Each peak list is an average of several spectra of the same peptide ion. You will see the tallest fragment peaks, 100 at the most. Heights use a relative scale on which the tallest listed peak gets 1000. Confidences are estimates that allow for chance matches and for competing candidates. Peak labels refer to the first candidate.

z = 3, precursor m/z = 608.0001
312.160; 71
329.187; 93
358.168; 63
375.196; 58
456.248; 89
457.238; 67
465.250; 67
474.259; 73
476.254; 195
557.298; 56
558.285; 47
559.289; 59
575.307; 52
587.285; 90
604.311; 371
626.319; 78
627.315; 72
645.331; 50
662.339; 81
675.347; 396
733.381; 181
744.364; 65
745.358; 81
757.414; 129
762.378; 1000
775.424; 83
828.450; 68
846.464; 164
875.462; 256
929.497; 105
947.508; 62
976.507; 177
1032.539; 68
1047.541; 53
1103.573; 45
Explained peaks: 329.187 (y3 +PGR); 476.254 (y4 +F); 604.311 (y5 +Q); 675.347 (y6 +A); 762.378 (y7 +S); 875.462 (y8 +I); 976.507 (y9 +T); 1047.541 (y10 +A); 375.196 (b3 +QFV); 474.259 (b4 +V); 575.307 (b5 +T); 662.339 (b6 +S); 775.424 (b7 +L); 846.464 (b8 +A); 947.508 (b9 +T); 312.160 (y3-NH3); 587.285 (y5-NH3); 744.364 (y7-H2O); 745.358 (y7-NH3); 358.168 (b3-NH3); 456.248 (b4-H2O); 457.238 (b4-NH3); 557.298 (b5-H2O); 558.285 (b5-NH3); 757.414 (b7-H2O); 828.450 (b8-H2O); 929.497 (b9-H2O)
Putative IDs:
#1 QFVVTSLATISAQFPGR (confidence 99%)
Mods: none | Calculated monoisotopic mass: 1820.9785 Da | Matched intensity: 87% | Bond coverage: 12 of 16 | Residues the ladder does not order: Q1-V3, P15-R17

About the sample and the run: Sample origin: Zea mays. These are CID spectra.